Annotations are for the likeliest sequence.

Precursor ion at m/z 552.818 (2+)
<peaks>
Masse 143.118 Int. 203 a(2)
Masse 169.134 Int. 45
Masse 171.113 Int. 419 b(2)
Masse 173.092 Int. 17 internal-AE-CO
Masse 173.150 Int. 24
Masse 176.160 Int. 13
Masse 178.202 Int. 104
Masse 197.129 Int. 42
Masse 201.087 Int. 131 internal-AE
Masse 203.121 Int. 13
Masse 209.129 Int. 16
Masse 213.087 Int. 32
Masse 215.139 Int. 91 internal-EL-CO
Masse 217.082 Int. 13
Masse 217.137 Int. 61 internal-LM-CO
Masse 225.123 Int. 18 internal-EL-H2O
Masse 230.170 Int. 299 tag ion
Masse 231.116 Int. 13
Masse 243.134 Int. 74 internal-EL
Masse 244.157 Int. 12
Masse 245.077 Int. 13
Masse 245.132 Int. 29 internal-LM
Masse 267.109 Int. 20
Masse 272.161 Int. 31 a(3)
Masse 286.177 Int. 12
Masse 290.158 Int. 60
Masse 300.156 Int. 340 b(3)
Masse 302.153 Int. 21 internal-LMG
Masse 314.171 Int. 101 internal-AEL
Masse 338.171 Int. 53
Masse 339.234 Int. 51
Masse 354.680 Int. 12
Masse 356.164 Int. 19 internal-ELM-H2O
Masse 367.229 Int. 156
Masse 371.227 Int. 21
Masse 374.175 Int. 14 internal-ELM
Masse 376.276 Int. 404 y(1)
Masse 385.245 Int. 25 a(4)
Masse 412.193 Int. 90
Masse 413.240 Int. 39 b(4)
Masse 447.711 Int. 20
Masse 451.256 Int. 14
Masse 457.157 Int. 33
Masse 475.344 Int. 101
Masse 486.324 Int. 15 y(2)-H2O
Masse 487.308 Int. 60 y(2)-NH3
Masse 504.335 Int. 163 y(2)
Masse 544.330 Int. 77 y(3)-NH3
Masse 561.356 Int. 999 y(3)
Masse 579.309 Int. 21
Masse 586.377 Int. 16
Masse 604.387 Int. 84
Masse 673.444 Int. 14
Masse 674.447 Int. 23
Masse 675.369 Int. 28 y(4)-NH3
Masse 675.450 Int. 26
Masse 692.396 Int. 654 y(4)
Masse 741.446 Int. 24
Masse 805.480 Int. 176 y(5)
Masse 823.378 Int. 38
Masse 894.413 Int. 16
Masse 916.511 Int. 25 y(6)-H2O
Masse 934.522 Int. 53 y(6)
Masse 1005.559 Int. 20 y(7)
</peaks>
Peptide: VAELMGQK(tmt) [high, 99%]
Monoisotopic mass: 1103.6212 Da
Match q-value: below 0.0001
Residues whose order the peaks leave open: none

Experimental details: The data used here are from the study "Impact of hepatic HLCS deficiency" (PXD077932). organism=Mus musculus. Experimental condition: run type: fraction series; material: liver; genotype: Hlcs floxed; time: 24 h fasted; tmt mix: eGFP-injected control and iCre-injected Hlcs liver knockout; fraction: 15. Peptides were produced with trypsin as the protease. MS2 spectra: HCD, acquired on Orbitrap Fusion Lumos.